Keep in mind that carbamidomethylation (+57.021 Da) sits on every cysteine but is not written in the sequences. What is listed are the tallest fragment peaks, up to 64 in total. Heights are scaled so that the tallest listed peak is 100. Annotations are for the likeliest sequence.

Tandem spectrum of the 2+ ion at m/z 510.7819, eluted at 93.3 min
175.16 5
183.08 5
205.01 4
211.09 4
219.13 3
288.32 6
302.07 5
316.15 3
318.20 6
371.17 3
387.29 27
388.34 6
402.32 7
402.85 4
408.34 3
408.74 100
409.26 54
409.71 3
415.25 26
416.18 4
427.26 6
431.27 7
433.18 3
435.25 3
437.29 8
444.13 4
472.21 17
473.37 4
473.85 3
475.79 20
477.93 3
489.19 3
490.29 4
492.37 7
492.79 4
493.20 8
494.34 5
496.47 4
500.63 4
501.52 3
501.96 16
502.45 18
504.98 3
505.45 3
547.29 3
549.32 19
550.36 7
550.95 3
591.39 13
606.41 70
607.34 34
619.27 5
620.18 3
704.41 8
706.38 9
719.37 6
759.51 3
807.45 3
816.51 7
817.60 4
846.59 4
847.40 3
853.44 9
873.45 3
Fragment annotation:
| m/z | ion |
|---|---|
| 408.74 | y7²⁺ |
| 606.41 | y5 |
| 607.34 | y5 isotope |
| 387.29 | a4 |
| 415.25 | b4 |
| 549.32 | y4 |
| 472.21 | b5 |
| 501.96 | prec-H2O²⁺ |
| 591.39 | a6 |
| 437.29 | y8²⁺ |
| 816.51 | y7 |
| 550.36 | y4 isotope |
| 402.32 | y3 |
| 288.32 | y2 |
| 719.37 | y6 |
| 175.16 | y1 |
| 619.27 | b6 |
| 846.59 | b8 |
| 817.60 | y7 isotope |
| 473.37 | b5 isotope |
| 416.18 | b4 isotope |
| 873.45 | y8 |
Leading candidate: FGPLGFNIR (prob. 99%)
Theoretical neutral mass: 1019.5553 Da
Precursor error: -5.9 ppm
Cleavages seen: 8 of 8
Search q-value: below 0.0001
Order taken from the database: none

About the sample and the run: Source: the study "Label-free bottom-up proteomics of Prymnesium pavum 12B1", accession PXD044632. The origin of the sample is Prymnesium parvum. Sample conditions: strain: 12B1; material: lyophilized cell pellet; extract: tryptic peptides (urea/SDS lysate). Digest: trypsin. Run on Orbitrap Fusion, fragmented with CID. Fragment tolerance: 0.5 m/z.